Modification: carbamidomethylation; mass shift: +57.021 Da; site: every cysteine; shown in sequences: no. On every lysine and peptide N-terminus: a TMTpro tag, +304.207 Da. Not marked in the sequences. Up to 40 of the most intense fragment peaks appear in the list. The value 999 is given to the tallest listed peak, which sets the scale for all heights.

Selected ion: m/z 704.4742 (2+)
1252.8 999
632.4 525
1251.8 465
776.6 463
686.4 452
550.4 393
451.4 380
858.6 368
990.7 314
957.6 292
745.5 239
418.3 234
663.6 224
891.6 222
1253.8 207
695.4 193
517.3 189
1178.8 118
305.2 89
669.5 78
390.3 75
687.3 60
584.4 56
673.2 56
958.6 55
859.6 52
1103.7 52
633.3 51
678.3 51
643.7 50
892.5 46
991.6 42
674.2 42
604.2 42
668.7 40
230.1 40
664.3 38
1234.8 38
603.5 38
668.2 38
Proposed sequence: LVDLIVK (confidence 0.99)
Theoretical neutral mass: 1406.9358 Da
Error: -1.4 ppm
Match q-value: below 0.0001
Protein: Antibiotic biosynthesis monooxygenase domain protein (KY5_6673, A0A291QJ06)
Protein's organism: Streptomyces formicae
Residues the ladder does not order: none
Annotation:
ion	m/z
a1	390.3
b1	418.3
y1	451.4
b2	517.3
y2	550.4
b3	632.4
b3+i	633.3
y3	663.6
parent-H2O(2+)	695.4
b4	745.5
y4	776.6
b5	858.6
b5+i	859.6
y5	891.6
y5+i	892.5
b6	957.6
b6+i	958.6
y6	990.7
y6+i	991.6

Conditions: The sample under study is from Streptomyces formicae. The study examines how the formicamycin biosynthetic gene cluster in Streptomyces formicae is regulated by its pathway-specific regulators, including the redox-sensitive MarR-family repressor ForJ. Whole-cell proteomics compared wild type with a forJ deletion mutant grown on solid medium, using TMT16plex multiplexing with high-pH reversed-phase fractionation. Sample details: material: whole-cell biomass; medium: SFM agar; time: 5 days growth. enzyme=trypsin. Fragmentation was carried out by CID, with Orbitrap Eclipse as the instrument. Expect fragment mass errors of up to 0.5 m/z.